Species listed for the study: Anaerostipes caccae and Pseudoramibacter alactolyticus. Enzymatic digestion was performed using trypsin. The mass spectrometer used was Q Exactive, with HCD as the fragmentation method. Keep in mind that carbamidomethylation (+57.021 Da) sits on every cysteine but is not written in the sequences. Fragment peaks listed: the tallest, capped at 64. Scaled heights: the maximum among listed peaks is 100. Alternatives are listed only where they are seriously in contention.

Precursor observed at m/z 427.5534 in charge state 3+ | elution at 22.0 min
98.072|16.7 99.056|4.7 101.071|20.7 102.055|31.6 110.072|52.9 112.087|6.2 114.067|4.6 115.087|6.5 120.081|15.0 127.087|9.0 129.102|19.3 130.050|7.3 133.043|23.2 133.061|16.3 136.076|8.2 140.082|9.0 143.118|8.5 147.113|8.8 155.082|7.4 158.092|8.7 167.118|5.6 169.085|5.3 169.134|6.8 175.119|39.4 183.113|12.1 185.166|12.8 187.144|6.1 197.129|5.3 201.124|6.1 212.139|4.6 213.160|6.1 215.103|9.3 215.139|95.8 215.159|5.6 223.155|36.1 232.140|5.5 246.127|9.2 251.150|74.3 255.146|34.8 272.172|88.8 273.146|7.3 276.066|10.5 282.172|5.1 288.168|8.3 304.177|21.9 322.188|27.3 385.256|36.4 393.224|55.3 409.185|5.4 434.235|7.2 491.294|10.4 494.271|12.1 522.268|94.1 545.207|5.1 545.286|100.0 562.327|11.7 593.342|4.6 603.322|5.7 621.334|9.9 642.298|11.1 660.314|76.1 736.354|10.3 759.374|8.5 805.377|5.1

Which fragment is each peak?
y1 +R at 175.12, y2 +P at 272.17, y3 +L at 385.26, y4 +C at 545.29, y4^2+ at 273.15, y5 +D at 660.31, b2 +HL at 251.15, b3 +A at 322.19, b4 +A at 393.22, b5 +E at 522.27, b6 +V at 621.33, y1-17 at 158.09, y2-17 at 255.15, y5-18 at 642.30, b3-18 at 304.18, b6-18 at 603.32, a2 at 223.16, a5 at 494.27, a6 at 593.34, int VD at 215.10, int DC at 276.07, E immonium at 102.06, H immonium at 110.07, R-17 immonium at 112.09, C(cam) immonium at 133.04

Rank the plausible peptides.
HLAAEVDCLPR
P(correct): 99%